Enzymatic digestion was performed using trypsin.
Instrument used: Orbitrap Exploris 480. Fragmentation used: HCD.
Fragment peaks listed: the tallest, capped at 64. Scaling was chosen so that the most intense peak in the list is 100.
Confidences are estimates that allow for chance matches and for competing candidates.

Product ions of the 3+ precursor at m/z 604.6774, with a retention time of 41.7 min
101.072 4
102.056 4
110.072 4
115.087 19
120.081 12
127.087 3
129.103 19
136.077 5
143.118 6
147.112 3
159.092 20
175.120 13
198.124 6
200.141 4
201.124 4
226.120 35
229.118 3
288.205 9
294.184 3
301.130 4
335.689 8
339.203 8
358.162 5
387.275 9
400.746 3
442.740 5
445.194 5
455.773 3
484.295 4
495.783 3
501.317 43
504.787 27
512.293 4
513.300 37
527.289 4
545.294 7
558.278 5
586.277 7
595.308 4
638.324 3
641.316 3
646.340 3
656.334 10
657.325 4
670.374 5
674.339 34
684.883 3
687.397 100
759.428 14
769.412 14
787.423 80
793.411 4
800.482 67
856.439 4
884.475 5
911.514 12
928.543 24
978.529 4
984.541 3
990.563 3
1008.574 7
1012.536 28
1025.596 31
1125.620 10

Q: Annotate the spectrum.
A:
* 175.120 = y1 +R
* 288.205 = y2 +L
* 387.275 = y3 +V
* 501.317 = y4 +N
* 687.397 = y5 +W
* 800.482 = y6 +L
* 400.746 = y6^2
* 928.543 = y7 +Q
* 1025.596 = y8 +P
* 513.300 = y8^2
* 545.294 = b5
* 674.339 = b6 +E
* 787.423 = b7 +L
* 884.475 = b8 +P
* 442.740 = b8^2
* 1012.536 = b9 +Q
* 1125.620 = b10 +L
* 484.295 = y4-NH3
* 670.374 = y5-NH3
* 335.689 = y5-NH3^2
* 911.514 = y7-NH3
* 1008.574 = y8-NH3
* 504.787 = y8-NH3^2
* 527.289 = b5-H2O
* 656.334 = b6-H2O
* 769.412 = b7-H2O
* 646.340 = a6
* 759.428 = a7
* 984.541 = a9
* 198.124 = int. PQ-CO
* 201.124 = int. SL
* 226.120 = int. PQ
* 229.118 = int. LD
* 301.130 = int. WN
* 339.203 = int. LPQ
* 358.162 = int. LDE
* 445.194 = int. SLDE
* 101.072 = immonium Q
* 102.056 = immonium E

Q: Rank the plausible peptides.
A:
- KTSLDELPQLWNVLR (0.99)

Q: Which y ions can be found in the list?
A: y1, y2, y3, y4, y5, y6, y7 and y8.

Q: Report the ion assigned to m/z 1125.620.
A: Peak m/z 1125.620 -> b10: the first 10 residues (KTSLDELPQL), charge 1+.

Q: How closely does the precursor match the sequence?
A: Referenced to the computed m/z of 604.6720, the error is +9.0 ppm.

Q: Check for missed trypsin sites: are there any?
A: Yes, 1; the enzyme did not cut after K1.